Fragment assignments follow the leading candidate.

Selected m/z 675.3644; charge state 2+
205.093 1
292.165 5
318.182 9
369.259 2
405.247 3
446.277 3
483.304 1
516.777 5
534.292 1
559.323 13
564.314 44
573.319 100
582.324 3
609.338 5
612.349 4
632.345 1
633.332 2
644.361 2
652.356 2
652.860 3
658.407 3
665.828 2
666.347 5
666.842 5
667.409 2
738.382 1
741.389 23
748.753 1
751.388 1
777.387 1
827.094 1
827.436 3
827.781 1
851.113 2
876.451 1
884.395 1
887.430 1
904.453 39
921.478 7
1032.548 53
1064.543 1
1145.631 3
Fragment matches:
- 318.182: y2 +IW
- 446.277: y3 +K
- 609.338: y4 +Y
- 738.382: y5 +E
- 369.259: b3 +RVI
- 483.304: b4 +N
- 612.349: b5 +E
- 741.389: b6 +E
- 904.453: b7 +Y
- 1032.548: b8 +K
- 516.777: b8^2
- 1145.631: b9 +I
- 573.319: b9^2
- 887.430: b7-17
- 564.314: b9-18^2
- 292.165: int. YK
- 405.247: int. YKI
- 534.292: int. EYKI
Assignment: RVINEEYKIW (confidence 0.99)
Modified residues: none; Elemental formula: C63H96N16O17; Calculated monoisotopic mass: 1348.7139 Da; Share of listed intensity explained: 82%; Cleavages seen: 7 of 9; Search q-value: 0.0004; Measured neutral mass: 1348.714 Da; Order not shown by the fragments: R1-I3

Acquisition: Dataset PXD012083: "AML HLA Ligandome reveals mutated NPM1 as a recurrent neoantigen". The sample derives from Homo sapiens. Experimental condition: material: peripheral blood mononuclear cells; clinical group: acute myeloid leukemia; extract: HLA-bound peptides (immunoprecipitation). The peptides were analyzed without enzymatic digestion. Method used for fragmentation: CID.